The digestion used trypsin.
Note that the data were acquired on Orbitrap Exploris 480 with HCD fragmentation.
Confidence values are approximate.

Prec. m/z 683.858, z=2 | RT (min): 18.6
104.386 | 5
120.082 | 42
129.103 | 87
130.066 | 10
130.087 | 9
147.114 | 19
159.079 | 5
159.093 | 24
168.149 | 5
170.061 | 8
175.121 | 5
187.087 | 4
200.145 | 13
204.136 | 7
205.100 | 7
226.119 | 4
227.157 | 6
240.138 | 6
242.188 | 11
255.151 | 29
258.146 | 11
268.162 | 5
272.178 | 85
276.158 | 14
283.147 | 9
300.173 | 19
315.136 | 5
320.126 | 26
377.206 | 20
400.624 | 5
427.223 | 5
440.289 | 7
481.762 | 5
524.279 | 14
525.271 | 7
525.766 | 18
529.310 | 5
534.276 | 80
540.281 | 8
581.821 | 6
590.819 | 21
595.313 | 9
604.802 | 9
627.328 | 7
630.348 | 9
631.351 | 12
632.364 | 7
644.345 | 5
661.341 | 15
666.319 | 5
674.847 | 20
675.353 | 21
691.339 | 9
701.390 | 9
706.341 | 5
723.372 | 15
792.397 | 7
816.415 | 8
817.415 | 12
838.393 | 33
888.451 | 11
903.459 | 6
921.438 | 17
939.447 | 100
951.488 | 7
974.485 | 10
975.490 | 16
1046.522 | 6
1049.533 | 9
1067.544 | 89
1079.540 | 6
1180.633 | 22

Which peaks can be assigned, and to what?
- 147.114: y1
- 276.158: y2
- 377.206: y3
- 524.279: y4
- 595.313: y5
- 723.372: y6
- 838.393: y7
- 939.447: y8
- 1067.544: y9
- 534.276: y9(2+)
- 1180.633: y10
- 590.819: y10(2+)
- 300.173: b2
- 644.345: b5
- 129.103: y1-18
- 130.087: y1-17
- 258.146: y2-18
- 706.341: y6-17
- 921.438: y8-18
- 1049.533: y9-18
- 525.271: y9-18(2+)
- 525.766: y9-17(2+)
- 272.178: a2
- 674.847: precursor-18(2+)
- 242.188: LK internal
- 120.082: immonium F
- 159.093: immonium W
- 675.353: precursor-18(2+) isotope

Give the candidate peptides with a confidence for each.
WLKTDQAFTEK
How sure: 0.99
Likely interfering peptide: FGDASADAPSELKG (2+, m/z 682.83): y2 204.136, b2 205.100, b3 320.126, y6 630.348, y7 701.390, y8 816.415, y10 974.485